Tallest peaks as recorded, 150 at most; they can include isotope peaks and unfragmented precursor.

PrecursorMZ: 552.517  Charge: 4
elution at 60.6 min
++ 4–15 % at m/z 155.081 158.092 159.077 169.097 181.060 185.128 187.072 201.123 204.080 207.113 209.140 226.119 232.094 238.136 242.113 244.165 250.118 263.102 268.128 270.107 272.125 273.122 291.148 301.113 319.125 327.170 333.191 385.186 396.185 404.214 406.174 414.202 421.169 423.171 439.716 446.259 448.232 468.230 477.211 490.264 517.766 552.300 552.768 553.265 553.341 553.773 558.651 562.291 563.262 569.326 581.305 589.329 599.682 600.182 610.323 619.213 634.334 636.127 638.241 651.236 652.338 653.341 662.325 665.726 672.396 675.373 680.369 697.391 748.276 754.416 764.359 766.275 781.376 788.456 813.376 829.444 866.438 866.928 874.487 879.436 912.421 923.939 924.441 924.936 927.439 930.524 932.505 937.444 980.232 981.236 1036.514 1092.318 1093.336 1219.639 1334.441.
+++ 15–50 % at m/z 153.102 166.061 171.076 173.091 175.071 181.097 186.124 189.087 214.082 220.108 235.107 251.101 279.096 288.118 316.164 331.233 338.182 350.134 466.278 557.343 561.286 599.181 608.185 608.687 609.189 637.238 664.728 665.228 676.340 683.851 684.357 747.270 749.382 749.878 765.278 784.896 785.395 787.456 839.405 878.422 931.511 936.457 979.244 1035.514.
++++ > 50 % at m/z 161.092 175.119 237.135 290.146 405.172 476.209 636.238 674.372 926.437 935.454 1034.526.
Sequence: TSTADYAMFK(+57.02)VGPEADKYR - 90%
PTMs: carbamidomethylation on K10; Calculated mass: 2206.0365 Da; Share of listed intensity explained: 32%; Protein: Fibrinogen gamma chain (FGG, P02679)
Labelled peaks:
- y(8), 935.454
- b(17)-H2O²⁺, 926.437
- y(1), 175.119
- a(2), 161.092
- y(9), 1034.526
- b(2), 189.087
- y(8) M+1, 936.457
- y(3), 466.278
- ADY internal, 350.134
- y(12)²⁺, 749.382
- y(13)²⁺, 784.896
- y(2), 338.182
- TAD internal, 288.118
- y(7), 878.422
- b(2)-H2O, 171.076
- y(11)²⁺, 683.851
- y(12)²⁺ M+1, 749.878
- y(11)²⁺ M+1, 684.357
- y(13)²⁺ M+1, 785.395
- y(5), 652.338
- y(10)²⁺, 610.323
- y(4), 581.305
- b(3)-H2O, 272.125
- y(15)²⁺ M+2, 924.936
- y(15)²⁺ M+1, 924.441
- y(6)-NH3, 764.359
- y(6), 781.376
- y(8)²⁺, 468.230
- y(15)²⁺, 923.939
- y(5) M+1, 653.341
- TAD-H2O internal, 270.107
- y(5)-H2O, 634.334
- y(7)²⁺, 439.716
- y(1)-NH3, 158.092
- y(10), 1219.639
- ADYA internal, 421.169
- y(9)²⁺, 517.766
- y(14)²⁺, 866.438

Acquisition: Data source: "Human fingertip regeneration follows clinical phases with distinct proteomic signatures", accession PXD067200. Species of origin: Homo sapiens. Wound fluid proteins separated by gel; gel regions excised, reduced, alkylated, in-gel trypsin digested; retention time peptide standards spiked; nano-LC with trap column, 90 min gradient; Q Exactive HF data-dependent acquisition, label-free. Digestion: trypsin. For these measurements the instrument was Q Exactive HF.